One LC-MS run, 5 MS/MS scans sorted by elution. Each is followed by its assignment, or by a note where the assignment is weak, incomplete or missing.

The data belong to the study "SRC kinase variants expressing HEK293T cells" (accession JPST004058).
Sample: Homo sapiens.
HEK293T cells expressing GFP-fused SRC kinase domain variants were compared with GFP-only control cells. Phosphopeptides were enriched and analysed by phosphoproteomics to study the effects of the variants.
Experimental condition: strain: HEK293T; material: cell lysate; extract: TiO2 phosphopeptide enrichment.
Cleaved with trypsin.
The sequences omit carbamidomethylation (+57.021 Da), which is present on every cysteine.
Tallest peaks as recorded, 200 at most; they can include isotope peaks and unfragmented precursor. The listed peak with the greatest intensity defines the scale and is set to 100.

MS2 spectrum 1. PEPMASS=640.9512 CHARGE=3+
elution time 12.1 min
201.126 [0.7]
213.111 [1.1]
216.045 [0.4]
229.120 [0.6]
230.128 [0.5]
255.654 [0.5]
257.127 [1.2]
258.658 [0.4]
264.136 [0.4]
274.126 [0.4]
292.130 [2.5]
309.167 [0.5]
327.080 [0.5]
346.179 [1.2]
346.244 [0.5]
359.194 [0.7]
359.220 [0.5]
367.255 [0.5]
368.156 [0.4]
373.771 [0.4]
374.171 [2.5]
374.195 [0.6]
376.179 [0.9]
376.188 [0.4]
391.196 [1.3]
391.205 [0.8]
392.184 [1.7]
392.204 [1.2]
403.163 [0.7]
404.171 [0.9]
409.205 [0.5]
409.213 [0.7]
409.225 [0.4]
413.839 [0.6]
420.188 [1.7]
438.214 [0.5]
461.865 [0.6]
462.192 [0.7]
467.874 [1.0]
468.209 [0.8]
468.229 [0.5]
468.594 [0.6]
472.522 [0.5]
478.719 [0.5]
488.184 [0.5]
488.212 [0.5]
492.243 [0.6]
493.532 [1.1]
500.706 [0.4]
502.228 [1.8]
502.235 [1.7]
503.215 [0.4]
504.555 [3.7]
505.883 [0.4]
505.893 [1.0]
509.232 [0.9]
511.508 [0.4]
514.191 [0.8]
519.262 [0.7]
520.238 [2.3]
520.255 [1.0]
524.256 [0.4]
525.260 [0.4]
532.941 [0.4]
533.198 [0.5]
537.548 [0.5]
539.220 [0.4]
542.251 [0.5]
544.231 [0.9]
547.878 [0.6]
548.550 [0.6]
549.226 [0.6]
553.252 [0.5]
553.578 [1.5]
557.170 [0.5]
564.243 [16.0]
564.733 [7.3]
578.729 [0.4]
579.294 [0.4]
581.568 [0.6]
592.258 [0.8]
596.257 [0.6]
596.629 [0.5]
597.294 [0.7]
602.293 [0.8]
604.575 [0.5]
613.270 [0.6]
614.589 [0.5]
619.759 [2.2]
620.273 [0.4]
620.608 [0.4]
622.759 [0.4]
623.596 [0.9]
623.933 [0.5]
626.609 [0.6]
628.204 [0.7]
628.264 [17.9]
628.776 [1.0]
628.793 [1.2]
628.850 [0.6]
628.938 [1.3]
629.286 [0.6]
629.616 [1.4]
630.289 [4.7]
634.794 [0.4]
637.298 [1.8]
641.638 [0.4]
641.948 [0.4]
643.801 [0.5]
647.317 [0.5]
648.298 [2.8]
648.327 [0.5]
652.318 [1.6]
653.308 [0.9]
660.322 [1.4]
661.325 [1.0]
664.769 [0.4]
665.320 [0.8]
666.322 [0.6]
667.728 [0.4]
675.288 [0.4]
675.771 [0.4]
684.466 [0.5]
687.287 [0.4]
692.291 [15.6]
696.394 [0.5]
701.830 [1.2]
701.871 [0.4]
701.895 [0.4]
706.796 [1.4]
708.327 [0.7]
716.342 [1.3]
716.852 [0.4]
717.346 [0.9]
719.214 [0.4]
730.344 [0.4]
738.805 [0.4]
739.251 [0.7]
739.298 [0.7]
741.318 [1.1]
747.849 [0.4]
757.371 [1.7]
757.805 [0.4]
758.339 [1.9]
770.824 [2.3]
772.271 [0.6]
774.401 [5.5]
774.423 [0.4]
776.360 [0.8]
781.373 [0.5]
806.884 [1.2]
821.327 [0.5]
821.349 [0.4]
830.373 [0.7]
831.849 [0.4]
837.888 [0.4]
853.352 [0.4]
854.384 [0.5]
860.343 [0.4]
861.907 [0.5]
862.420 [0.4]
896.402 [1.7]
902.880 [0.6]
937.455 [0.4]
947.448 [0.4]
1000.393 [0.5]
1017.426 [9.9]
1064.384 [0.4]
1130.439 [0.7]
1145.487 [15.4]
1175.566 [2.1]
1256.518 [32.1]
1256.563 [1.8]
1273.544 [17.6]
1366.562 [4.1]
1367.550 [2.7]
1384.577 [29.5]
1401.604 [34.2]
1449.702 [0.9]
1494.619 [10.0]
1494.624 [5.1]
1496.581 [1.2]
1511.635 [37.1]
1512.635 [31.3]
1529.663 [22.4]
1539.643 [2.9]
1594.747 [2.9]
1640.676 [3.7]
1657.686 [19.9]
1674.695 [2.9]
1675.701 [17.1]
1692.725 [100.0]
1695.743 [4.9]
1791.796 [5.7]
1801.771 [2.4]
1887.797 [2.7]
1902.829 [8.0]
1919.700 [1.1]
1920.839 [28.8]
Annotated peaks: none
Leading candidate: unknown
Neutral mass: 1919.832 Da

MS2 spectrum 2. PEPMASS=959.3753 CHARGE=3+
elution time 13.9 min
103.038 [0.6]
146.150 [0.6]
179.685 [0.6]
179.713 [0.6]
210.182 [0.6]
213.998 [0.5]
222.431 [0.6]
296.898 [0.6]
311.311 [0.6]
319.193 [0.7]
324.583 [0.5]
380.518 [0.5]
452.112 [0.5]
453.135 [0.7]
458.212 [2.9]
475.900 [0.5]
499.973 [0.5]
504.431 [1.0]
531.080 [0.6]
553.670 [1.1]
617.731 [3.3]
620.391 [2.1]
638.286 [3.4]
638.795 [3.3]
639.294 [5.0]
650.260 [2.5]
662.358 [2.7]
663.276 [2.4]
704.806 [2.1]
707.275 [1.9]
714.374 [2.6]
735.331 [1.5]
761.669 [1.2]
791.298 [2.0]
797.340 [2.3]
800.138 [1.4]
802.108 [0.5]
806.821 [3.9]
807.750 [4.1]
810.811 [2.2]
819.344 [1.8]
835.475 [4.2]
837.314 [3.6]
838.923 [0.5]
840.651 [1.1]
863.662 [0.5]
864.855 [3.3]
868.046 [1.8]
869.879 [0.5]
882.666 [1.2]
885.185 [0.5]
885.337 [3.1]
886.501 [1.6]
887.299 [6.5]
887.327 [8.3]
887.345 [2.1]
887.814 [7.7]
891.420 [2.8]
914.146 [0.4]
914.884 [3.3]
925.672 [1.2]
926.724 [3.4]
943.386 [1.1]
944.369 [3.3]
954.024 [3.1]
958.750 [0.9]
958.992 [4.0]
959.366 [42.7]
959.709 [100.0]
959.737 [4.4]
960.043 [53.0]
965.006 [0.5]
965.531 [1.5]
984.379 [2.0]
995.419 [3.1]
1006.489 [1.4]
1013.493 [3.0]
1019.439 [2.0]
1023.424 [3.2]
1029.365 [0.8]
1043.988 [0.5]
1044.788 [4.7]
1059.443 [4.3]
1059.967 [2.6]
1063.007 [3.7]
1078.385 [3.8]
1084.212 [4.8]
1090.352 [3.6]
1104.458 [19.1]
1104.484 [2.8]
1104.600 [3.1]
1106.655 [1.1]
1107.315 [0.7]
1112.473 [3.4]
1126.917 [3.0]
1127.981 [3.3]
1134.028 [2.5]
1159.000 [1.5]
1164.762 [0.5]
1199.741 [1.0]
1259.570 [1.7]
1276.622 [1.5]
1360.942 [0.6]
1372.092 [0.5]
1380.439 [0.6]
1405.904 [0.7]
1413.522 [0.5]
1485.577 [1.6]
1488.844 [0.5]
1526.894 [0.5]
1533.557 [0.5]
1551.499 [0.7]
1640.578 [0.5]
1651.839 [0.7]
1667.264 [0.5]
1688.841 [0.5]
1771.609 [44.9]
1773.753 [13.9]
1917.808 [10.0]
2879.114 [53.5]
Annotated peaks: none
Leading candidate: none found
Neutral mass: 2875.104 Da

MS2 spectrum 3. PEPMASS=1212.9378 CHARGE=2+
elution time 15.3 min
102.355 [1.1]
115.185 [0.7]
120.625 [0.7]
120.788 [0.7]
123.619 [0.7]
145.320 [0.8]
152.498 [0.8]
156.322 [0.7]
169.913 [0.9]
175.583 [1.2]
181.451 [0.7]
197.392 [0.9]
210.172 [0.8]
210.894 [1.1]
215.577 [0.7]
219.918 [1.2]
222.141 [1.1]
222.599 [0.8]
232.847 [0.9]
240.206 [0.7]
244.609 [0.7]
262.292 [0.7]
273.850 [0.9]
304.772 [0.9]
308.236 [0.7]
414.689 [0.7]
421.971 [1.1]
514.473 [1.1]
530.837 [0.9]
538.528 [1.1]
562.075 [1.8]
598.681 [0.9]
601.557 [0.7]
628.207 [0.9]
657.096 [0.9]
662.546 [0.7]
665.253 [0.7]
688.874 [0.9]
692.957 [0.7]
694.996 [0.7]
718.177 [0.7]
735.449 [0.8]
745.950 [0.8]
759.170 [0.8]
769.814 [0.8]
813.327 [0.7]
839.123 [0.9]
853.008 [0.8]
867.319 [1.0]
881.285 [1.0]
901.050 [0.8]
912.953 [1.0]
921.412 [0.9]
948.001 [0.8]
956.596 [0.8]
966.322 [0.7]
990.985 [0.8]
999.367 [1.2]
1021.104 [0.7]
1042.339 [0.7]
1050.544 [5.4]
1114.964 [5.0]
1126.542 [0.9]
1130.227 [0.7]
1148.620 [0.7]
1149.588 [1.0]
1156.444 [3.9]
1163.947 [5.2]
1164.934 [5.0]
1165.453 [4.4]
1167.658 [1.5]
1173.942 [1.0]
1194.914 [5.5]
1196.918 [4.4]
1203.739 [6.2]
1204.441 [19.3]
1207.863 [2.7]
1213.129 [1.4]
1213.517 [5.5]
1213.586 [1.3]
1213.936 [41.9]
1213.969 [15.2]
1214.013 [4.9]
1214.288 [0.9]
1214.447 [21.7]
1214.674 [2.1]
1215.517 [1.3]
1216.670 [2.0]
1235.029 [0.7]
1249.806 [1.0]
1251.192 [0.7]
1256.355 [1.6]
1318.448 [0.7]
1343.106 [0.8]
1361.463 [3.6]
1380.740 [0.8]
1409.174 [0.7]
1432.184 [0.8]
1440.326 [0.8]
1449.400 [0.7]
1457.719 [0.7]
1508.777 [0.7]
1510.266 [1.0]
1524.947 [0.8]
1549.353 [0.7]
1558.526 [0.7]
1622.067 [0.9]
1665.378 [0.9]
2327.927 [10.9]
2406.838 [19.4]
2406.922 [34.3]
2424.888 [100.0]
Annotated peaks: 813.327 = y(7); 1204.441 = y(10)
Leading candidate: [+42.0106]-DPNCSCTTGVSCACTGSCTCK (0.55)
Neutral mass: 2423.861 Da

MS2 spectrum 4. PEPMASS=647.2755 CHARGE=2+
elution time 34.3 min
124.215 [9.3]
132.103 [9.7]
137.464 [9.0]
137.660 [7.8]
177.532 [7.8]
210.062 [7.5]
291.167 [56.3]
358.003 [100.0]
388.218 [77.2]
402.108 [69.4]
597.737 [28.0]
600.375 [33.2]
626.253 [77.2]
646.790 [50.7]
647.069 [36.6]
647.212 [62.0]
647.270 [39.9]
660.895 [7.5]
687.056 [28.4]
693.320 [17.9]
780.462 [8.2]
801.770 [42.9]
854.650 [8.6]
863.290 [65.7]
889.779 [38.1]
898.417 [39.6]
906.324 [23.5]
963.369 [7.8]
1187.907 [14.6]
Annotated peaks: none
Leading candidate: not identified
Neutral mass: 1292.536 Da

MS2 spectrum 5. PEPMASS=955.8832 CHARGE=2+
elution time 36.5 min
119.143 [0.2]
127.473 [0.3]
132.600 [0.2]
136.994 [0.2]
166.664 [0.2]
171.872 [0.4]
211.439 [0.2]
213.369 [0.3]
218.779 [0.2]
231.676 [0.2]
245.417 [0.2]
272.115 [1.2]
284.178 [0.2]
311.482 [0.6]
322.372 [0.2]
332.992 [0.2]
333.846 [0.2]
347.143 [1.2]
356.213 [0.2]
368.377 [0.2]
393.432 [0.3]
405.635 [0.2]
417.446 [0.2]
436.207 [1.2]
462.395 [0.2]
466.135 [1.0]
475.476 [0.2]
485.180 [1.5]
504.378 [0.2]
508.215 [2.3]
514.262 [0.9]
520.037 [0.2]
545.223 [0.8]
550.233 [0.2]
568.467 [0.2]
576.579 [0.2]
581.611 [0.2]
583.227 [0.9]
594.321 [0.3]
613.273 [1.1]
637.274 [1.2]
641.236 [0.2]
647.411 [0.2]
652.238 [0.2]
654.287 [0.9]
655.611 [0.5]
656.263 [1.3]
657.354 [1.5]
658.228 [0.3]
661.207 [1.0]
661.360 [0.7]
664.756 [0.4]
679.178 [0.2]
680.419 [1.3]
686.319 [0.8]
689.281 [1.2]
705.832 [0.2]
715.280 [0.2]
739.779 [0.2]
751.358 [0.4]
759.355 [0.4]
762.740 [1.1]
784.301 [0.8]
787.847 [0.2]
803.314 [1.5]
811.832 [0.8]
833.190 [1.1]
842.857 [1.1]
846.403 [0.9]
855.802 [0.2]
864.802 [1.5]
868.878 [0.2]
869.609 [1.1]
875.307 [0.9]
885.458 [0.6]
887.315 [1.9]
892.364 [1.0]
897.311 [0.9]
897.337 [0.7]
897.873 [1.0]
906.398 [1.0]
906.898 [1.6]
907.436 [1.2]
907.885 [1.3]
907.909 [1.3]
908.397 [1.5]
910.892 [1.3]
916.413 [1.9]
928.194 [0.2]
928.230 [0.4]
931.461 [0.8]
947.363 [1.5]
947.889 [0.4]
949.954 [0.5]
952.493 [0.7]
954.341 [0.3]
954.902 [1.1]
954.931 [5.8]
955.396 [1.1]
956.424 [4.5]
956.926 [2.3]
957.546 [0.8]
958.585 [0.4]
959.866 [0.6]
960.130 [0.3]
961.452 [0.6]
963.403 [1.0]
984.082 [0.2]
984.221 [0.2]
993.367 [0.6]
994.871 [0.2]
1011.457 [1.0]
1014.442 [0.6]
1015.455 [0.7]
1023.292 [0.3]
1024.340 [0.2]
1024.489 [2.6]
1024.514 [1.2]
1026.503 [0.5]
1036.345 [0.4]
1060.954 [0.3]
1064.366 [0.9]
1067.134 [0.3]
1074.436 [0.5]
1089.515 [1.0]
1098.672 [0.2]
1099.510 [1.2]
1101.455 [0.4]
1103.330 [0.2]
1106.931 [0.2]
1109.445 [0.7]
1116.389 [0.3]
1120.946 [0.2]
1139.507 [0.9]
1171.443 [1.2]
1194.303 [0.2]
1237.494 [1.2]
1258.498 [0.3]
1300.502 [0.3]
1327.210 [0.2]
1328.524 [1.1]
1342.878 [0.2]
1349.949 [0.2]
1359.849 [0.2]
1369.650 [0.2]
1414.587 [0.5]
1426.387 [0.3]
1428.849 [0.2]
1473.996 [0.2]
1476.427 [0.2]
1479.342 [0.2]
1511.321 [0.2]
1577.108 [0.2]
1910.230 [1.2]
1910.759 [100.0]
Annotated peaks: none
Leading candidate: no peptide assigned
Neutral mass: 1909.752 Da